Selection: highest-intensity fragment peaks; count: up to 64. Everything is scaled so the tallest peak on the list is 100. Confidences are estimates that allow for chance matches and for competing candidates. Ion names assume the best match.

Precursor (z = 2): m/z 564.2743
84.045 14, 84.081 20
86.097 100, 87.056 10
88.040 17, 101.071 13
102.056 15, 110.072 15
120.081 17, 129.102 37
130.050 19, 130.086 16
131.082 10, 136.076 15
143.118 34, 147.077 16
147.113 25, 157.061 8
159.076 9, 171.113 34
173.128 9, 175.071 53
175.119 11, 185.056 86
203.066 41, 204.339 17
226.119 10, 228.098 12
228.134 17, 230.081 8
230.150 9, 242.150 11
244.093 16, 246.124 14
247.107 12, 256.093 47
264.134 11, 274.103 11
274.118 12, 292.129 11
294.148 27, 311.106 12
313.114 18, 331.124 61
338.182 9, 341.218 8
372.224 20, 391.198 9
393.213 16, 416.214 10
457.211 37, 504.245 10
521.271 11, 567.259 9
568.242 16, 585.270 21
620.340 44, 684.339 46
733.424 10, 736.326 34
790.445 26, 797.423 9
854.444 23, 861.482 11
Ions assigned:
84.045  imm(Q-17)
84.081  imm(K-17)
86.097  imm(L/I)
88.040  a1
101.071  imm(Q)
129.102  y1-18
130.086  y1-17
131.082  internal SA-28
136.076  imm(Y)
143.118  internal GI-28
147.113  y1
159.076  internal SA
171.113  internal GI
175.071  a2
185.056  b2-18
203.066  b2
228.134  internal VQ
230.150  y2-64
242.150  internal AGI
256.093  b3-18
264.134  internal QY-28
274.103  b3
292.129  internal QY
294.148  y2
311.106  internal YM(ox)
313.114  b4-18
331.124  b4
341.218  internal IVQ
391.198  internal VQY
393.213  y3-64
457.211  y3
521.271  y4-64
567.259  y4-18
568.242  y4-17
585.270  y4
620.340  y5-64
684.339  y5
733.424  y6-64
790.445  y7-64
797.423  y6
854.444  y7
861.482  y8-64
Match: DSAGIVQYM(ox)K
Assignment confidence: high, 99%
Alternatives: nothing close
Share of listed intensity explained: 78%; Bonds covered: 8 of 9; Precursor neutral mass: 1126.534 Da

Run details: enzyme=trypsin. Instrument | Q Exactive.